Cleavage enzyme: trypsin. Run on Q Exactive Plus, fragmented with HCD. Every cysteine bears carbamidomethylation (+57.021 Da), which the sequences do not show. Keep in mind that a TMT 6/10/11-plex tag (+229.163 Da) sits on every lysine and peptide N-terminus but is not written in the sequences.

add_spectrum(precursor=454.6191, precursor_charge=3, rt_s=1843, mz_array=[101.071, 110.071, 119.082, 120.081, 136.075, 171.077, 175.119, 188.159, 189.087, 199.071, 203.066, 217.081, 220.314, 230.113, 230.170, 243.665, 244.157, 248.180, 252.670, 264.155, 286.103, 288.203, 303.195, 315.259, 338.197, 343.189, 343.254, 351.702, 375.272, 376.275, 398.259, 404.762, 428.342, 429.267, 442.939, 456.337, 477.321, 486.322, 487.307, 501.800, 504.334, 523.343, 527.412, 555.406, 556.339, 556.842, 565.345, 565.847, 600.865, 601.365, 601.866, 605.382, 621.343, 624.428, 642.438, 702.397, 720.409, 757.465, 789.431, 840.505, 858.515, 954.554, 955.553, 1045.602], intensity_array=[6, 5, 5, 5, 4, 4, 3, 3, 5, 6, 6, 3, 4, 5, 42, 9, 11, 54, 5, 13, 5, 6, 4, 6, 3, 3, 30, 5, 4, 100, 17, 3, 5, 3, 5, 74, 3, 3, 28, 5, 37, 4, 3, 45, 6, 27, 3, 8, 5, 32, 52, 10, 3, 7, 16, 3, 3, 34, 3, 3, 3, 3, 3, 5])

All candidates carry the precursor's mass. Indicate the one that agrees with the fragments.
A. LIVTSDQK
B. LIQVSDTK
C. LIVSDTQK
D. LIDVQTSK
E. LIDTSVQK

C, sequence LIVSDTQK. Count the b and y ions that match: 7 for A, 4 for B, 12 for C, 3 for D and 6 for E.

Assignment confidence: confident, 99%
Matched peaks:
  376.275 y1 +K
  504.334 y2 +Q
  252.670 y2++
  605.382 y3 +T
  303.195 y3++
  720.409 y4 +D
  343.254 b1 +L
  456.337 b2 +I
  555.406 b3 +V
  642.438 b4 +S
  757.465 b5 +D
  858.515 b6 +T
  486.322 y2-H2O
  487.307 y2-NH3
  244.157 y2-NH3++
  702.397 y4-H2O
  351.702 y4-H2O++
  789.431 y5-H2O
  624.428 b4-H2O
  840.505 b6-H2O
  315.259 a1
  428.342 a2
  527.412 a3
  189.087 internal DT-CO
  199.071 internal DT-H2O
  203.066 internal SD
  217.081 internal DT
  230.113 internal TQ
  101.071 Imm-Q
  230.170 cleaved tag